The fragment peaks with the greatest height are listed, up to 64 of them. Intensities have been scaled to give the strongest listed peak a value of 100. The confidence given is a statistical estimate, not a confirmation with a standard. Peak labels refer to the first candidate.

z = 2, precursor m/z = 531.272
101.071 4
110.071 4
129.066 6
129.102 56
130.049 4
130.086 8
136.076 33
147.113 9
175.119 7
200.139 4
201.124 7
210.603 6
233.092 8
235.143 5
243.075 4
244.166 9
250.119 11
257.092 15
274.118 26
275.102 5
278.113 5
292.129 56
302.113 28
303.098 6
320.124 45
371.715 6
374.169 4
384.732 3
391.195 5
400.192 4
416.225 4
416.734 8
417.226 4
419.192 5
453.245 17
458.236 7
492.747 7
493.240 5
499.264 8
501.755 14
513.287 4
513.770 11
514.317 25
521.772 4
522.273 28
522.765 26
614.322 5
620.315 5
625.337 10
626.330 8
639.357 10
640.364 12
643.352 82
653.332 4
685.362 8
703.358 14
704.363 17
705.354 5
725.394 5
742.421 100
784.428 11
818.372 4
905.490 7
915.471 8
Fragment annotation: a1 at 129.066, y1-H2O at 129.102, y1-NH3 at 130.086, immonium Y at 136.076, y1 at 147.113, y2 at 244.166, a2 at 292.129, b2-H2O at 302.113, b2-NH3 at 303.098, b2 at 320.124, y6(2+) at 371.715, a3 at 391.195, int. ENR at 400.192, b3 at 419.192, y7(2+) at 453.245, int. VENR at 499.264, precursor-NH3(2+) at 522.765, y5-H2O at 625.337, y5-NH3 at 626.330, y5 at 643.352, y6-NH3 at 725.394, y6 at 742.421, b6 at 818.372, y7 at 905.490
Likeliest peptide: [+42.0106]-NYVENRPK - very strong, 99%
Elemental formula: C46H72N14O15; Monoisotopic mass: 1060.5302 Da; Backbone bonds with an ion: 5 of 7; Measured neutral mass: 1060.529 Da; Residues whose order the peaks leave open: E4-R6

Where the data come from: This sample is of Homo sapiens origin. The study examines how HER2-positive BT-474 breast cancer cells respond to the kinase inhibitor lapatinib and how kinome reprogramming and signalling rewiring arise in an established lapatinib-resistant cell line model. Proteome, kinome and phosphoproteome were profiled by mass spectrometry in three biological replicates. Sample conditions: material: cultured breast cancer cells. The digesting enzyme was trypsin. Acquired with HCD fragmentation.